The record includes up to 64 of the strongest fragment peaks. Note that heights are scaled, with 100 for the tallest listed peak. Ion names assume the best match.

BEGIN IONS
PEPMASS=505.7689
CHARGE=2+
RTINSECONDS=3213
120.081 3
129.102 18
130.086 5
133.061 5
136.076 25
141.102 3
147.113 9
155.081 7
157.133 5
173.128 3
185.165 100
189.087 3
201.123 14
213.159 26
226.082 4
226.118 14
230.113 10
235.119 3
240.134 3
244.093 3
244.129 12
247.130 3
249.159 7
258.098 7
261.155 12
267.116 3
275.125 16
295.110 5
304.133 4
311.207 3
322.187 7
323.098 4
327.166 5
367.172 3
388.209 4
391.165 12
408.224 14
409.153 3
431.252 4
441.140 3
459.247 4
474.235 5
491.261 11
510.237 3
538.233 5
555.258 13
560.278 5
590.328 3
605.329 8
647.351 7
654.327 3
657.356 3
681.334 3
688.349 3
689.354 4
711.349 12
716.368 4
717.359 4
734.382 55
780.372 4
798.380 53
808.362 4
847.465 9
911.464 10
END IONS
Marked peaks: y1 +K at 147.113, y2 +N at 261.155, y3 +F at 408.224, y4 +M(+15.99) at 555.258, y5 +V at 654.327, y6 +G at 711.349, y7 +S at 798.380, y8 +L at 911.464, b2 +VL at 213.159, y1-H2O at 129.102, y1-NH3 at 130.086, y2-NH3 at 244.129, y4-CH4SO at 491.261, y4-NH3 at 538.233, y5-CH4SO at 590.328, y6-CH4SO at 647.351, y7-CH4SO at 734.382, y7-H2O at 780.372, y8-CH4SO at 847.465, a2 at 185.165, int LS-CO at 173.128, int LS at 201.123, int M(+15.99)F-CO at 267.116, int M(+15.99)F at 295.110, int GVM(+15.99) at 304.133, int SGVM(+15.99) at 391.165, int M(+15.99)FN at 409.153, imm. F at 120.081
Putative peptide: VLSGVM(+15.99)FNK
P(correct): 99%
Modified residues: oxidation on M6; Calculated mass: 1009.5267 Da; Precursor error: -3.4 ppm; Explained intensity: 68%; Cleavages seen: 8 of 8; Residues the ladder does not order: none

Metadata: Sample species: Marchantia polymorpha. The sample was digested using trypsin. MS2 spectra: HCD, acquired on Orbitrap Exploris 480.